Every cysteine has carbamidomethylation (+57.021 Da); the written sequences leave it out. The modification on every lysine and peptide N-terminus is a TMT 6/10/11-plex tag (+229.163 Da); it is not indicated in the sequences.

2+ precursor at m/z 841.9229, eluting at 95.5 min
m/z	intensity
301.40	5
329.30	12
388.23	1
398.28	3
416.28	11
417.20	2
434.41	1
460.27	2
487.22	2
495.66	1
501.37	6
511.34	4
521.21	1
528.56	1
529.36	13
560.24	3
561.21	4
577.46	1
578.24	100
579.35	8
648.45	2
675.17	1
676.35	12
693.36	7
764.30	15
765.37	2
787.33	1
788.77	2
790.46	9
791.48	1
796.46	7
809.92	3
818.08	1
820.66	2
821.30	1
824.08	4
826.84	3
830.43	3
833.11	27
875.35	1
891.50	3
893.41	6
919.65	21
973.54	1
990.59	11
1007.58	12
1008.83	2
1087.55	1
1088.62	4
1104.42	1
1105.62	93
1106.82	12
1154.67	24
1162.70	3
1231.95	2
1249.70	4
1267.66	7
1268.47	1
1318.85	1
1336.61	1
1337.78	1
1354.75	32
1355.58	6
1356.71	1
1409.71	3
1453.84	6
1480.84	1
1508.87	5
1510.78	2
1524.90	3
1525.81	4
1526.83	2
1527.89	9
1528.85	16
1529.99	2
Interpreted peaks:
mz,ion
578.24,y5
693.36,y6 +D
764.30,y7 +A
893.41,y8 +E
1007.58,y9 +N
1154.67,y10 +F
1267.66,y11 +I
1354.75,y12 +S
329.30,b1 +V
416.28,b2 +S
529.36,b3 +I
790.46,b5 +FN
919.65,b6 +E
990.59,b7 +A
1105.62,b8 +D
1162.70,b9 +G
1249.70,b10 +S
1409.71,b11 +C
1508.87,b12 +V
560.24,y5-H2O
561.21,y5-NH3
398.28,b2-H2O
511.34,b3-H2O
1088.62,b8-NH3
301.40,a1
501.37,a3
648.45,a4
891.50,a6
676.35,y6-NH3 or b4
833.11,parent-H2O^2+
579.35,y5 isotope
765.37,y7 isotope
791.48,b5 isotope
1106.82,b8 isotope
1268.47,y11 isotope
1355.58,y12 isotope
Peptide matches:
  VSIFNEADGSCVR, almost certain, 99%
Elemental formula: C68[13C]4H116N19[15N]O24S; Intensity explained: 83%; Bonds covered: 12 of 12; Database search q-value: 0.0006; Taxon: Paratrimastix pyriformis; Precursor neutral mass: 1681.831 Da

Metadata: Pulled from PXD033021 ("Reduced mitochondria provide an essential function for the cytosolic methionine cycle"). Species sampled: Paratrimastix pyriformis. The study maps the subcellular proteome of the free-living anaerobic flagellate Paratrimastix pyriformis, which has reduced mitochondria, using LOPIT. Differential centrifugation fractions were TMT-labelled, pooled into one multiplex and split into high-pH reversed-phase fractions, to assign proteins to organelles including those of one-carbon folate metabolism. Enzymatic digestion was performed using trypsin. Run on Orbitrap Fusion, fragmented with CID. Fragment masses are of low resolution, good to about 0.5 m/z.